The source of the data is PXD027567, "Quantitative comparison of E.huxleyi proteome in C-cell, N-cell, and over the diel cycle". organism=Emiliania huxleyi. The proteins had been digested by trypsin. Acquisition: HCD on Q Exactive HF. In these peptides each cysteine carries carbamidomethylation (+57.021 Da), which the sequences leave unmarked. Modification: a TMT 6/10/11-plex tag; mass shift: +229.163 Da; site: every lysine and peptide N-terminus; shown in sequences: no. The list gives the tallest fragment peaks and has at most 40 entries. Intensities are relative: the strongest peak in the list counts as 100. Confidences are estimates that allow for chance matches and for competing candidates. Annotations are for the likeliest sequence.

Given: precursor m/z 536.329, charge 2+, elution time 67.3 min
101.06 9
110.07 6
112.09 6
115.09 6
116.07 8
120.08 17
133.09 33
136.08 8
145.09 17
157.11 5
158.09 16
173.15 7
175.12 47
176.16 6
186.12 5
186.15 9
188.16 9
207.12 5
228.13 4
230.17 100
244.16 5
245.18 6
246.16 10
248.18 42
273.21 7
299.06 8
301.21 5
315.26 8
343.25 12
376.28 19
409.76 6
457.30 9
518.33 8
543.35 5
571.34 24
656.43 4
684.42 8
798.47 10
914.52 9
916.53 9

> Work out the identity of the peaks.
175.12: y1 +R; 343.25: b1 +L; 457.30: b2 +N; 571.34: b3 +N; 684.42: b4 +L; 798.47: b5 +N; 157.11: y1-H2O; 158.09: y1-NH3; 315.26: a1; 543.35: a3; 656.43: a4; 112.09: imm R-NH3; 230.17: tag ion

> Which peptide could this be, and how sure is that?
1. LNNLNVR - 0.99